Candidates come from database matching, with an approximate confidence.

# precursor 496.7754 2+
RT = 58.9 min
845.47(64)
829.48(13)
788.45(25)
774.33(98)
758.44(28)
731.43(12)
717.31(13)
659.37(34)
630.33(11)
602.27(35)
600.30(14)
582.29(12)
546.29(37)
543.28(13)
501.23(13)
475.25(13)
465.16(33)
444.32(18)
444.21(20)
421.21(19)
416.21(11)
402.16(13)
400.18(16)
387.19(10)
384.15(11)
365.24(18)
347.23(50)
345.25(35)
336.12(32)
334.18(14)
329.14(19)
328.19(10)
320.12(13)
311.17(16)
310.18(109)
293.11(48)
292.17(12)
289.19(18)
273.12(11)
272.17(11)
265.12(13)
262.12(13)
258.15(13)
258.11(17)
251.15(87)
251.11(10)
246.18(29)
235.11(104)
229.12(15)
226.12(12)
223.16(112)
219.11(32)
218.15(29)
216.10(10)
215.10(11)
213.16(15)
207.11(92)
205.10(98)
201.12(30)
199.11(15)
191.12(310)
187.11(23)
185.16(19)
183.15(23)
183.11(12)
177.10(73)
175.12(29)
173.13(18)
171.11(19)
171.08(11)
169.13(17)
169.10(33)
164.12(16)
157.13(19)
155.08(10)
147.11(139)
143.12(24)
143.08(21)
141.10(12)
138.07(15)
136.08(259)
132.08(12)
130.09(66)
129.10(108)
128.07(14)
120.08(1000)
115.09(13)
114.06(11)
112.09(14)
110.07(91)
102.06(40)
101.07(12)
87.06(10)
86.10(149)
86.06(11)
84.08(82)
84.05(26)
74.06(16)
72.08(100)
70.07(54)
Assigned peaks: 147.11 -> y(1) +K, 218.15 -> y(2) +A, 289.19 -> y(3) +A, 475.25 -> y(5) +AD, 546.29 -> y(6) +A, 659.37 -> y(7) +L, 758.44 -> y(8) +V, 829.48 -> y(9) +A, 235.11 -> b(2) +YA, 334.18 -> b(3) +V, 129.10 -> y(1)-H2O, 130.09 -> y(1)-NH3, 201.12 -> y(2)-NH3, 387.19 -> y(4)-NH3, 207.11 -> a(2), 258.11 -> int AAD, 329.14 -> int AADA, 72.08 -> immonium V, 84.08 -> immonium K-NH3, 86.10 -> immonium L/I, 136.08 -> immonium Y
Shortlist:
- YAVLAADAAK (99%)
Mods: none | Error: +2.4 ppm | Share of listed intensity explained: 29% | Bonds covered: 8 of 9 | Species: Caenorhabditis elegans | Measured neutral mass: 991.536 Da | Order taken from the database: A6-D7

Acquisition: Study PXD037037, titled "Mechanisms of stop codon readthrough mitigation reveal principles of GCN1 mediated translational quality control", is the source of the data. The study's record names Caenorhabditis elegans and Homo sapiens. The protease used was trypsin. Run on Q Exactive HF, fragmented with HCD.